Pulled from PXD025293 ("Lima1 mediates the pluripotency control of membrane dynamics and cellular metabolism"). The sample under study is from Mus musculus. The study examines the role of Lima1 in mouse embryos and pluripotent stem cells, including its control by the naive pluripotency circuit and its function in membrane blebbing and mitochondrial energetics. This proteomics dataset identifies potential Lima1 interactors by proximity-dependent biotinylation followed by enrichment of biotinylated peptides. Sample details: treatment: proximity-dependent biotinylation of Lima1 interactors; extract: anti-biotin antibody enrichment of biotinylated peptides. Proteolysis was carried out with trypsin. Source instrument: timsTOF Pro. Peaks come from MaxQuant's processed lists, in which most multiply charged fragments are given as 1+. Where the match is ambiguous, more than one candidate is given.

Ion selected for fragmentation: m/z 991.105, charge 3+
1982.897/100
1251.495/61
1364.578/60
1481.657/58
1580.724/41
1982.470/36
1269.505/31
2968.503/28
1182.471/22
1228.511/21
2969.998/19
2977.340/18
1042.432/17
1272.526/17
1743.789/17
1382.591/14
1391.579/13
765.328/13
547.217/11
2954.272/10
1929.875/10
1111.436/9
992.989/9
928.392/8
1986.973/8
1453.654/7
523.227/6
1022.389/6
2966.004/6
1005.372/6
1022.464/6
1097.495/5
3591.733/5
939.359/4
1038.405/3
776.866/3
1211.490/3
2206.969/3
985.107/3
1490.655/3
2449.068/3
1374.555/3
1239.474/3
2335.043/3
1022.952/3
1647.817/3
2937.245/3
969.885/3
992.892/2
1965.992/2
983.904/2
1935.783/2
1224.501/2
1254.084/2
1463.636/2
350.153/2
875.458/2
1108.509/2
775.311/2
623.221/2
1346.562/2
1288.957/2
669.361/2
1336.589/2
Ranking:
  HHC[Carbamidomethyl]GMGTASTAASIVVYWNYQNSTC[Carbamidomethyl]R (prob. 0.99)
Modifications: carbamidomethylation on C3 and carbamidomethylation on C25; Calculated mass: 2970.2960 Da; Explained intensity: 59%; Bond coverage: 14 of 25; Protein: Protease 1 (P15636); Residues: 261-286; Taxon: Achromobacter lyticus; Cleavage: one end was not made by the enzyme; Order not shown by the fragments: H1-M5, G6-S9, T10-A11, S23-R26
Peak annotations: y4 523.23, y6 765.33, y7 928.39, y8 1042.43, y9 1228.51, y10 1391.58, y11 1490.66, b5 623.22, b9 939.36, b11 1111.44, b12 1182.47, b13 1269.51, b14 1382.59, b15 1481.66, b16 1580.72, b17 1743.79, b18 1929.88, b19^2 1022.46, b20 2206.97, b21 2335.04, b22 2449.07, y9-NH3 1211.49, y10-NH3 1374.56, b10-H2O 1022.39, b11-H2O^2 547.22, b13-H2O 1251.50, b14-H2O 1364.58, b15-H2O 1463.64, a15 1453.65, precursor-H2O^3 985.11